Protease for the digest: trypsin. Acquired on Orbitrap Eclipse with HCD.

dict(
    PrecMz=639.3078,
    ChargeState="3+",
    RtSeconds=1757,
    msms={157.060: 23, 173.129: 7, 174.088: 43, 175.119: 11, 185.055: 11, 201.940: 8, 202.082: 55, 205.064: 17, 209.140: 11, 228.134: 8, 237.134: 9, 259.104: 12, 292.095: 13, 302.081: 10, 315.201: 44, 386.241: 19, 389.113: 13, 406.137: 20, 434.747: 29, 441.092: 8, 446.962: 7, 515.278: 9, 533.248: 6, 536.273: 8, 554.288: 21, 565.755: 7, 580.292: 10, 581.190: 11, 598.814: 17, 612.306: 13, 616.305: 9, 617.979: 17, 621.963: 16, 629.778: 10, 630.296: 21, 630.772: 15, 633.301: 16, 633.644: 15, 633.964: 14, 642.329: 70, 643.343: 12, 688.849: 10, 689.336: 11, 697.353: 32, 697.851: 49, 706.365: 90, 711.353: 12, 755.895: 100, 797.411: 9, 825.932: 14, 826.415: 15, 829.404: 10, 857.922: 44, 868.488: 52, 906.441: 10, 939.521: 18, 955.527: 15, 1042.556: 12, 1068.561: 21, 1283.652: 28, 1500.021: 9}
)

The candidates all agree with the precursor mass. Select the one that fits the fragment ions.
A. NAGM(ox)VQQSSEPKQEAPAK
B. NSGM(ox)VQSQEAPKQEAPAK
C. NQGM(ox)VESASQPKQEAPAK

B, NSGM(ox)VQSQEAPKQEAPAK. Matched b and y ions by option: 6 for A, 18 for B and 6 for C.

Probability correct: 99%
Identified fragments:
755.895 y14²⁺
706.365 y13²⁺
642.329 y12²⁺
202.082 b2
868.488 y8
697.851 y13-NH3²⁺
857.922 y16²⁺
315.201 y3
174.088 a2
697.353 y13-H2O²⁺
434.747 y8²⁺
1283.652 y12
1068.561 y10
554.288 internal-PKQEA
406.137 b4
386.241 y4
939.521 y9
598.814 y11²⁺
617.979 p-CH4SO³⁺
205.064 internal-GM(ox)
633.301 p-H2O³⁺
389.113 b4-NH3
292.095 internal-SGM(ox)
643.343 y6
259.104 b3
185.055 b2-NH3
829.404 y15²⁺
515.278 y5
797.411 y15-CH4SO²⁺
228.134 internal-VQ